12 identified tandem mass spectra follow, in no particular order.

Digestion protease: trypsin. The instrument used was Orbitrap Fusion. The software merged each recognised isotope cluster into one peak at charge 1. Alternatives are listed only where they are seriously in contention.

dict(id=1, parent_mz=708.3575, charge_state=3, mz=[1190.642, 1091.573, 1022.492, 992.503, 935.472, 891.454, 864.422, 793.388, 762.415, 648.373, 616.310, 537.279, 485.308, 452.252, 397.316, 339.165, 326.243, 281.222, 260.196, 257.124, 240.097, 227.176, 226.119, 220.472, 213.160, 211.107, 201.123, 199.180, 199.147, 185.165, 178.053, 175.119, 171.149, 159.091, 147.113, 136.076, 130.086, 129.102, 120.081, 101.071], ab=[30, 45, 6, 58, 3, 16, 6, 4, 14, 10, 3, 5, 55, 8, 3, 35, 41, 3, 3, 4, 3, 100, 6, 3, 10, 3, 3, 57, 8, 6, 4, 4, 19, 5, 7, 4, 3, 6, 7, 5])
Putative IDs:
#1 VLC[Carbamidomethyl]ATAIGESVSAAQQQAYR (0.90)
PTMs: carbamidomethylation on C3
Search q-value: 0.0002
Residues whose order the peaks leave open: V1-L2, C3-A6, I7-V11, Q17-Y19
Peak annotations: [(213.160, "b2"), (185.165, "a2"), (864.422, "y7"), (1022.492, "y9"), (537.279, "y4"), (101.071, "imm Q"), (793.388, "y6"), (175.119, "y1"), (136.076, "imm Y"), (935.472, "y8"), (616.310, "b6")]

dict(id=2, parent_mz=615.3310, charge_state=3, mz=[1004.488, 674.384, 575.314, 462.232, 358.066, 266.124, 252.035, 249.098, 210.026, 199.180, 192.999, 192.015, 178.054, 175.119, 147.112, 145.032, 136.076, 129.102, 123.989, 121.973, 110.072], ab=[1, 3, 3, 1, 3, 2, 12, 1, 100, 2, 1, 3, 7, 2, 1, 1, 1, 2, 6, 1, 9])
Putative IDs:
#1 HQQVIEAGGLHVIASER (0.90)
PTMs: none
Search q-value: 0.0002
Residues whose order the peaks leave open: H1-Q2, Q3-H11, A14-E16
Peak annotations: [(110.072, "imm H"), (674.384, "y6"), (575.314, "y5"), (175.119, "y1"), (266.124, "b2"), (462.232, "y4"), (249.098, "b2-NH3")]

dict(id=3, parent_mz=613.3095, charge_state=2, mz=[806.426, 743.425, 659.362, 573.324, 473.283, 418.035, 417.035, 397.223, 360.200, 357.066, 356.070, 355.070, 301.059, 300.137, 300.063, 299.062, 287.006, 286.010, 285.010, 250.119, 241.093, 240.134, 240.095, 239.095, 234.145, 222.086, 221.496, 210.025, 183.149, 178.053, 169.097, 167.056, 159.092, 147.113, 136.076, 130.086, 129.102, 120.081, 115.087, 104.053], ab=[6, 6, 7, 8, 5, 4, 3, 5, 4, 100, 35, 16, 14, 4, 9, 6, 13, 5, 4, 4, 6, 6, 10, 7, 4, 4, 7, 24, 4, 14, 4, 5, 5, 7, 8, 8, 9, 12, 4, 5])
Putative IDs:
#1 AANYFWLGQR (0.90)
PTMs: none
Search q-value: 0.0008
Residues whose order the peaks leave open: A1-Y4, G8-R10
Peak annotations: [(120.081, "imm F"), (240.095, "b3-NH3"), (136.076, "imm Y"), (659.362, "y5"), (806.426, "y6"), (159.092, "imm W"), (473.283, "y4"), (360.200, "y3"), (115.087, "a2")]

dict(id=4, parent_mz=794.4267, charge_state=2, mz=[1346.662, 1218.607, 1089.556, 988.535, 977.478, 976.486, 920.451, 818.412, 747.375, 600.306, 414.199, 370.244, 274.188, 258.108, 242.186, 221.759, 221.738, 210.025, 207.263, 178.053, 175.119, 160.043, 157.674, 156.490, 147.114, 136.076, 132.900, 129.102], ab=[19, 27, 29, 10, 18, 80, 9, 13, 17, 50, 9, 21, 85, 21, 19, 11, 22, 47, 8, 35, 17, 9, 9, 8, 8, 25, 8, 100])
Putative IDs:
#1 IKQEIGTAFPGGDVR (0.99)
PTMs: none
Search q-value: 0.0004
Residues whose order the peaks leave open: I1-K2, G6-T7, P10-D13
Peak annotations: [(274.188, "y2"), (976.486, "y10"), (600.306, "y6"), (1089.556, "y11"), (1218.607, "y12"), (258.108, "QE internal"), (370.244, "b3"), (242.186, "b2"), (1346.662, "y13"), (175.119, "y1"), (747.375, "y7"), (818.412, "y8"), (988.535, "b9")]

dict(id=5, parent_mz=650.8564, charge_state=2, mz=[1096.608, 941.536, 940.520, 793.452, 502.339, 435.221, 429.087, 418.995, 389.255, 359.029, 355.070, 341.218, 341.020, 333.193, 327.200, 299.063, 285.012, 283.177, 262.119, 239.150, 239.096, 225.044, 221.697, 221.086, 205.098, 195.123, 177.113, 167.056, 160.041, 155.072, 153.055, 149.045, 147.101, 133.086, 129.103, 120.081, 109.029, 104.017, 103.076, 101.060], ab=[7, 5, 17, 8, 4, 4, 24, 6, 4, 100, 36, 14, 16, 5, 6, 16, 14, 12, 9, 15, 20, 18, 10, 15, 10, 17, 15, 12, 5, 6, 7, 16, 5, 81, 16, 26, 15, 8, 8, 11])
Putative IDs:
#1 GFGVFQYLTLR (0.90)
PTMs: none
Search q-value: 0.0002
Residues whose order the peaks leave open: G1-F2, Q6-Y7, T9-R11
Peak annotations: [(120.081, "imm F"), (940.520, "y7"), (205.098, "b2"), (262.119, "b3"), (793.452, "y6"), (1096.608, "y9"), (502.339, "y4"), (389.255, "y3")]

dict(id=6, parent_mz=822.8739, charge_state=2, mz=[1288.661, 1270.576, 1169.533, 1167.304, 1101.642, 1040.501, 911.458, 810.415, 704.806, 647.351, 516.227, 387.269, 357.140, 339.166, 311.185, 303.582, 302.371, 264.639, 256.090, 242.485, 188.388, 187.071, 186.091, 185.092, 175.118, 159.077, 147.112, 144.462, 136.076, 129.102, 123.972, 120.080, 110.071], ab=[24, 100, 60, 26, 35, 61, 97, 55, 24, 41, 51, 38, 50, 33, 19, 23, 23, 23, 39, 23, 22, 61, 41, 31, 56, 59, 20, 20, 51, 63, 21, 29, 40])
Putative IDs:
#1 DASTTEETYMEVIR (0.99)
PTMs: none
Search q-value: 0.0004
Residues whose order the peaks leave open: D1-A2, S3-T4, M10-E11, V12-I13
Peak annotations: [(1270.576, "y10"), (911.458, "y7"), (1040.501, "y8"), (187.071, "b2"), (1169.533, "y9"), (159.077, "a2"), (175.118, "y1"), (810.415, "y6"), (136.076, "imm Y"), (357.140, "b4-H2O"), (647.351, "y5"), (256.090, "b3-H2O"), (387.269, "y3")]

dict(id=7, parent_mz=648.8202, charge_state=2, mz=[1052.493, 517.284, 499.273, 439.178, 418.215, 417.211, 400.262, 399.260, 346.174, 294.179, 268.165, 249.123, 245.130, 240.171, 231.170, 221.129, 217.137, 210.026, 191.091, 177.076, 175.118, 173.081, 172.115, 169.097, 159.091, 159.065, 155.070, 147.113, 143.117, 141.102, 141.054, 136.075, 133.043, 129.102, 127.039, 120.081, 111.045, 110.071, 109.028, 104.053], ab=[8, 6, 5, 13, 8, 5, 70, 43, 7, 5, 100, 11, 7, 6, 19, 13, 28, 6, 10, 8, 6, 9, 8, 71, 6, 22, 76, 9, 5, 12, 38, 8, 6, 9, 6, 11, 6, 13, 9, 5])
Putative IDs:
#1 MLC[Carbamidomethyl]DEGALLFK (0.90)
PTMs: carbamidomethylation on C3
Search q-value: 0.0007
Residues whose order the peaks leave open: M1-L2, C3-L9
Peak annotations: [(217.137, "a2"), (120.081, "imm F"), (147.113, "y1"), (129.102, "y1-H2O"), (1052.493, "y9"), (245.130, "b2"), (133.043, "imm C(cam)"), (104.053, "imm M"), (294.179, "y2")]

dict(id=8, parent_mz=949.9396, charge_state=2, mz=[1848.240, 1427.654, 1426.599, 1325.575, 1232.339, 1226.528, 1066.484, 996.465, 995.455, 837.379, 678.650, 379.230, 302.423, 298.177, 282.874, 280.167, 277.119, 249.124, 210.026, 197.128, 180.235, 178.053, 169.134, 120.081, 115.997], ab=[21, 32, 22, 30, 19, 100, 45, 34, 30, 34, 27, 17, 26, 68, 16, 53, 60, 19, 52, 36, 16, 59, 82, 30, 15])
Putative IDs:
#1 FEPVTVC[Carbamidomethyl]ASAGQYENAR (0.90)
PTMs: carbamidomethylation on C7
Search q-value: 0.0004
Residues whose order the peaks leave open: F1-E2, P3-T5, S9-A10, G11-R17
Peak annotations: [(1226.528, "y11"), (298.177, "PVT internal"), (277.119, "b2"), (280.167, "PVT-H2O internal"), (1066.484, "y10"), (996.465, "y9 iso1"), (837.379, "y7"), (995.455, "y9"), (1325.575, "y12"), (120.081, "imm F"), (249.124, "a2")]

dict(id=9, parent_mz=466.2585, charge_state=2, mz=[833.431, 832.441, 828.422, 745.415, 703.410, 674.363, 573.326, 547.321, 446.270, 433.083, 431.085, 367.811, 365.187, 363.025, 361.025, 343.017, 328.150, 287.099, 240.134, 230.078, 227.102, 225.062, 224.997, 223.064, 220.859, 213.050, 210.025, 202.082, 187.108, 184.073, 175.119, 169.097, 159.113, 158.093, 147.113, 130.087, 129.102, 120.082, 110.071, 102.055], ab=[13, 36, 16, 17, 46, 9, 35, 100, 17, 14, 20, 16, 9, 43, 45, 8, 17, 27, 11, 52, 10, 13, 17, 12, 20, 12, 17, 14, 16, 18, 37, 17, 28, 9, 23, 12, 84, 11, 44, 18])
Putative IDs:
#1 VSATPETVK (0.99)
PTMs: none
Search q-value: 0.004
Residues whose order the peaks leave open: P5-V8
Peak annotations: [(129.102, "y1-H2O"), (832.441, "y8"), (573.326, "y5"), (159.113, "a2"), (147.113, "y1"), (102.055, "imm E"), (169.097, "b2-H2O"), (328.150, "TPE internal"), (745.415, "y7"), (187.108, "b2"), (130.087, "y1-NH3"), (240.134, "b3-H2O"), (674.363, "y6")]

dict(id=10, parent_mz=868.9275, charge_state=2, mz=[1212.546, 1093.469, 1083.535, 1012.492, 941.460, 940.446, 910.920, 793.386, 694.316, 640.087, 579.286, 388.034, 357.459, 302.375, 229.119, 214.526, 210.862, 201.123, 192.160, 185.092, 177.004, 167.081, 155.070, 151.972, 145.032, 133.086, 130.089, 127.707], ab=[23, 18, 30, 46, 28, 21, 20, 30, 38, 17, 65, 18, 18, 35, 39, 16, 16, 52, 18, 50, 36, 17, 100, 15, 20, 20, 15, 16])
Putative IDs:
#1 VEPSLEAAFVDFGAER (0.90)
PTMs: none
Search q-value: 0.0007
Residues whose order the peaks leave open: V1-E2, P3-A8, F12-R16
Peak annotations: [(579.286, "y5"), (201.123, "a2"), (229.119, "b2"), (694.316, "y6"), (793.386, "y7"), (940.446, "y8")]

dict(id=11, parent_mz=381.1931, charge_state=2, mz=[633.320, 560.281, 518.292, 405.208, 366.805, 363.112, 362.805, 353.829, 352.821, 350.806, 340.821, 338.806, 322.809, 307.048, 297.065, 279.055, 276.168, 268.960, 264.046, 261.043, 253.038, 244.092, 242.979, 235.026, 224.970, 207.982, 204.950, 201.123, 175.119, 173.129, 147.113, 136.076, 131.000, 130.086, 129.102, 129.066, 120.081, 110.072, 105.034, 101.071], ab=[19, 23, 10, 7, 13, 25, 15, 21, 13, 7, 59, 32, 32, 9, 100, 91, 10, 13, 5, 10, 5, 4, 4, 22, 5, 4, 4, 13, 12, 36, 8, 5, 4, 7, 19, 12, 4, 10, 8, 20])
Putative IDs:
#1 GADLETR (0.90)
PTMs: none
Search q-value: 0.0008
Residues whose order the peaks leave open: G1-A2
Peak annotations: [(101.071, "a2"), (633.320, "y5"), (175.119, "y1"), (129.066, "b2"), (276.168, "y2"), (518.292, "y4"), (405.208, "y3"), (244.092, "b3")]

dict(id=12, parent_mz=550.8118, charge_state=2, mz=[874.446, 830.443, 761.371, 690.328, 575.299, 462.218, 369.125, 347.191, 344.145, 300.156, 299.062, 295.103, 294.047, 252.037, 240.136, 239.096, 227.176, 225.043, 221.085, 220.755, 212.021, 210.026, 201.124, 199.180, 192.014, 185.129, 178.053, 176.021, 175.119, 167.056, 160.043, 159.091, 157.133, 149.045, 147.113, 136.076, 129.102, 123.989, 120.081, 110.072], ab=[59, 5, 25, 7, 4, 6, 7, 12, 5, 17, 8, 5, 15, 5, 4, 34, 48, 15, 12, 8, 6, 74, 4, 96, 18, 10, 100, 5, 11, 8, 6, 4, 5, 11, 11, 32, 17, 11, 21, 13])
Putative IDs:
#1 IIIADIDAEK (0.99)
PTMs: none
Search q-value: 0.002
Residues whose order the peaks leave open: A8-E9
Peak annotations: [(199.180, "a2"), (874.446, "y8"), (227.176, "b2"), (761.371, "y7"), (129.102, "y1-H2O"), (300.156, "IAD internal"), (347.191, "y3"), (147.113, "y1"), (690.328, "y6"), (462.218, "y4"), (344.145, "DID internal"), (575.299, "y5")]